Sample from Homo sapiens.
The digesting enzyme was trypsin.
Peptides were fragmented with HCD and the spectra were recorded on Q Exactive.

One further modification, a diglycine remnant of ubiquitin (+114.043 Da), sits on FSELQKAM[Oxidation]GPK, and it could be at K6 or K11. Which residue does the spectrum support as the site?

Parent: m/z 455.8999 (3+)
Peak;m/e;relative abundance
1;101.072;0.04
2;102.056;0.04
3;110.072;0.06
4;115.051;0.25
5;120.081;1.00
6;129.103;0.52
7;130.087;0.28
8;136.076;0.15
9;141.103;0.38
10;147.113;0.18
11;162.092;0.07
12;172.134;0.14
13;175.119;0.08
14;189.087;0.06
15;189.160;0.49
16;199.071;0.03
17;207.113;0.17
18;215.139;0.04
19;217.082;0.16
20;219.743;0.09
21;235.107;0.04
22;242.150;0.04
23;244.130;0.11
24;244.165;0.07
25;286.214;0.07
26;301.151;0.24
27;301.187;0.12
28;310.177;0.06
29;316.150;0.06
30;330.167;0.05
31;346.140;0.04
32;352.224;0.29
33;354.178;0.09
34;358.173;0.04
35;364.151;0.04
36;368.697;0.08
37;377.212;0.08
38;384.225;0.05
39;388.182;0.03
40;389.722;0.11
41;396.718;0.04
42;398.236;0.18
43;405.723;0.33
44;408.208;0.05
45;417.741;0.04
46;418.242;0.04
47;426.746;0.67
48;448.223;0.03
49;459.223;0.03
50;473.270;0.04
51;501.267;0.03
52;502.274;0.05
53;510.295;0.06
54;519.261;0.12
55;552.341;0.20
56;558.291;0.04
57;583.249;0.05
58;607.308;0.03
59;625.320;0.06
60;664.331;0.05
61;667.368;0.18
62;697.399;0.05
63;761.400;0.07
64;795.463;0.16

Placement on K6 fits y1 at 147.113, y3 at 301.187 and y5 at 519.261; placement on K11 does not. Site = K6; peptide = FSELQK[GG]AM[Oxidation]GPK.

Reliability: 99%
Fragment ions: y1 = 147.113 | y2 = 244.165 | y3 = 301.187 | y4 = 448.223 | y5 = 519.261 | y6 = 761.400 | b2 = 235.107 | b3 = 364.151 | y1-H2O = 129.103 | y1-NH3 = 130.087 | y4-CH4SO = 384.225 | y6-CH4SO = 697.399 | b3-H2O = 346.140 | b4-H2O = 459.223 | a2 = 207.113 | internal SEL = 330.167 | imm. Q = 101.072 | imm. E = 102.056 | imm. F = 120.081